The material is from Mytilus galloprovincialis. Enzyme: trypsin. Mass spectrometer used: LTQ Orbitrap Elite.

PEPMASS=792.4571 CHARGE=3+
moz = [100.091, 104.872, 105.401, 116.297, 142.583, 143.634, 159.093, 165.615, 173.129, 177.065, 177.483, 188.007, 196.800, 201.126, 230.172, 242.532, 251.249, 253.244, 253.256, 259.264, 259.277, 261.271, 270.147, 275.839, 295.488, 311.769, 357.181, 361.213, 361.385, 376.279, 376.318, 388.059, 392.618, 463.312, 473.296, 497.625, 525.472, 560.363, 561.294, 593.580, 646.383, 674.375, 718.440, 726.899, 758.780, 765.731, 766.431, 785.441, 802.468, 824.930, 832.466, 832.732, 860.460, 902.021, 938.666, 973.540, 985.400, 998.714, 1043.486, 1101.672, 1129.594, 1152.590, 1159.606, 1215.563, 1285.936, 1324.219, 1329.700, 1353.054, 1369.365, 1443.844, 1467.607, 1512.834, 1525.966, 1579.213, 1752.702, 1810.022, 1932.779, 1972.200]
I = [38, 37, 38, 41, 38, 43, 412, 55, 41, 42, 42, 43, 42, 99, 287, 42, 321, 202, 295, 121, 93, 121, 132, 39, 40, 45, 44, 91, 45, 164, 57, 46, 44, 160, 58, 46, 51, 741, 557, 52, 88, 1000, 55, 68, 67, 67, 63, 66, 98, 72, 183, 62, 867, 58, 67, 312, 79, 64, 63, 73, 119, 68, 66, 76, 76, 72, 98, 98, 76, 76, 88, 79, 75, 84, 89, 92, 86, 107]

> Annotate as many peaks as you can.
159.093 -> Imm-W, 173.129 -> internal LS-CO, 201.126 -> internal LS, 230.172 -> intact tag, 361.213 -> b1, 376.279 -> y1, 463.312 -> y2, 560.363 -> y3, 561.294 -> b3, 646.383 -> a4, 674.375 -> b4, 785.441 -> y5-NH3, 802.468 -> y5, 832.466 -> a5, 860.460 -> b5, 973.540 -> b6, 1129.594 -> b8-H2O

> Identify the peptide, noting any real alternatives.
[+229.1629]-MAEIWLSSLSLIQNPSK[+229.1629]
Confidence in the match: high
Close rivals: -

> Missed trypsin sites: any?
No, none.

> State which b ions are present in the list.
b1, b3, b4, b5 and b6.